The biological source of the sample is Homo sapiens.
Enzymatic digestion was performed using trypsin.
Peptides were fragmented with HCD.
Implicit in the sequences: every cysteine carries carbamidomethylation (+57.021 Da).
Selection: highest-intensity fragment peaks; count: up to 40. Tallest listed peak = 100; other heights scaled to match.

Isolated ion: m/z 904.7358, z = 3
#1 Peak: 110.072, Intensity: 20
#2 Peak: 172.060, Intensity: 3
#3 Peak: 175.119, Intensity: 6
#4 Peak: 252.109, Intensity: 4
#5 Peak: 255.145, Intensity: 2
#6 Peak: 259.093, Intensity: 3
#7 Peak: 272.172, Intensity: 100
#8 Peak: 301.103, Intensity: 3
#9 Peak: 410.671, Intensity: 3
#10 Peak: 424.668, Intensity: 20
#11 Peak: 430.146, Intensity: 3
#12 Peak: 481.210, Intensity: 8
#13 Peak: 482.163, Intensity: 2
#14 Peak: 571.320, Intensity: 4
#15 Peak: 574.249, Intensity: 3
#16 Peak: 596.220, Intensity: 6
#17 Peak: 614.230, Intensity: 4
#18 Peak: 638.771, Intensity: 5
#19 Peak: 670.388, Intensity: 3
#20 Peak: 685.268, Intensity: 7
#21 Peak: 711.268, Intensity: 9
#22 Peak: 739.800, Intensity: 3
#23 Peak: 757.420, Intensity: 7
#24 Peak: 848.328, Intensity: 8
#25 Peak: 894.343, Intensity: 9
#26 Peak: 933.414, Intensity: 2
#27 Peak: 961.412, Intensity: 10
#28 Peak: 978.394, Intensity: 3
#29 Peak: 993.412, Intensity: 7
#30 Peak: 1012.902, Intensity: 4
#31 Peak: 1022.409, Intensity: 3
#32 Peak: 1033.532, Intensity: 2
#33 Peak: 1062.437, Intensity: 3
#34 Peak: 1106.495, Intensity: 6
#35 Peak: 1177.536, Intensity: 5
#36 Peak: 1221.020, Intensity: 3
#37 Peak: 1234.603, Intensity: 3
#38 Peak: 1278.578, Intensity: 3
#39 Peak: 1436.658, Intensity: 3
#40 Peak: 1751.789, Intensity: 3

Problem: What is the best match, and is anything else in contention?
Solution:
* HNN[+0.9840]DTQHIWESDSNEFSVIADPR | 0.95

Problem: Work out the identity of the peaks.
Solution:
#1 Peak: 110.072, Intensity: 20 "immonium H"
#2 Peak: 172.060, Intensity: 3 "none"
#3 Peak: 175.119, Intensity: 6 "y1"
#4 Peak: 252.109, Intensity: 4 "b2"
#5 Peak: 255.145, Intensity: 2 "y2-NH3"
#6 Peak: 259.093, Intensity: 3 "none"
#7 Peak: 272.172, Intensity: 100 "y2"
#8 Peak: 301.103, Intensity: 3 "none"
#9 Peak: 410.671, Intensity: 3 "none"
#10 Peak: 424.668, Intensity: 20 "b7^2"
#11 Peak: 430.146, Intensity: 3 "none"
#12 Peak: 481.210, Intensity: 8 "b8^2"
#13 Peak: 482.163, Intensity: 2 "b4"
#14 Peak: 571.320, Intensity: 4 "y5"
#15 Peak: 574.249, Intensity: 3 "b9^2"
#16 Peak: 596.220, Intensity: 6 "none"
#17 Peak: 614.230, Intensity: 4 "none"
#18 Peak: 638.771, Intensity: 5 "b10^2"
#19 Peak: 670.388, Intensity: 3 "y6"
#20 Peak: 685.268, Intensity: 7 "none"
#21 Peak: 711.268, Intensity: 9 "b6"
#22 Peak: 739.800, Intensity: 3 "b12^2"
#23 Peak: 757.420, Intensity: 7 "y7"
#24 Peak: 848.328, Intensity: 8 "b7"
#25 Peak: 894.343, Intensity: 9 "none"
#26 Peak: 933.414, Intensity: 2 "a8"
#27 Peak: 961.412, Intensity: 10 "b8"
#28 Peak: 978.394, Intensity: 3 "b16^2"
#29 Peak: 993.412, Intensity: 7 "none"
#30 Peak: 1012.902, Intensity: 4 "b17-H2O^2"
#31 Peak: 1022.409, Intensity: 3 "none"
#32 Peak: 1033.532, Intensity: 2 "y9"
#33 Peak: 1062.437, Intensity: 3 "b18-H2O^2"
#34 Peak: 1106.495, Intensity: 6 "none"
#35 Peak: 1177.536, Intensity: 5 "none"
#36 Peak: 1221.020, Intensity: 3 "b21^2"
#37 Peak: 1234.603, Intensity: 3 "y11"
#38 Peak: 1278.578, Intensity: 3 "none"
#39 Peak: 1436.658, Intensity: 3 "y13"
#40 Peak: 1751.789, Intensity: 3 "y15"

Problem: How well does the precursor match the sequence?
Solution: Compared with the calculated m/z (904.7355), the error amounts to +0.3 ppm.

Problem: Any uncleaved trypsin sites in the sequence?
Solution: Count: 0.

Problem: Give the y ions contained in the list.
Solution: y1, y2, y5, y6, y7, y9, y11, y13 and y15.